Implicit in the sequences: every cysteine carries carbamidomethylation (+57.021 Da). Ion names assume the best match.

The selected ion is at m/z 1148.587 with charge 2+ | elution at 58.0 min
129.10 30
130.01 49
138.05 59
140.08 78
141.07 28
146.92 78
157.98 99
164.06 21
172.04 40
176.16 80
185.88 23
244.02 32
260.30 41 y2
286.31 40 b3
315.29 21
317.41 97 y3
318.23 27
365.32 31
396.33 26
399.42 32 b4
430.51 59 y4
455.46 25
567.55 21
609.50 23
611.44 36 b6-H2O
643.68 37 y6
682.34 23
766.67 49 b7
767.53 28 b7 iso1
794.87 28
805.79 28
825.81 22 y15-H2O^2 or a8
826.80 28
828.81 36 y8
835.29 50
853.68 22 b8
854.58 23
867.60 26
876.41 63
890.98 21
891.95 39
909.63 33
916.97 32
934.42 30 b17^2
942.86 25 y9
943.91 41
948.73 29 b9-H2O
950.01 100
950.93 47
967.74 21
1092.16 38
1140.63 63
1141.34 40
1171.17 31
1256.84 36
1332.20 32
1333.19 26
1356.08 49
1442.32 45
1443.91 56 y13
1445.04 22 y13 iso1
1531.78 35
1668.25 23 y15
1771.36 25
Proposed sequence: N[Deamidated]GLLTEHSICEVNGQNVIGLK [medium, 75%] / anything else [very low, 25%]

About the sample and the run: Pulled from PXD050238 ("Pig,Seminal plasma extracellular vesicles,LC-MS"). Source organism: Sus scrofa domesticus. The sample: strain: Yorkshire; material: seminal plasma extracellular vesicles; extract: ultracentrifugation-isolated vesicles, urea lysis, FASP trypsin digest. The digestion used trypsin. The mass spectrometer used was Orbitrap Fusion, with HCD as the fragmentation method. Expect fragment mass errors of up to 0.5 m/z.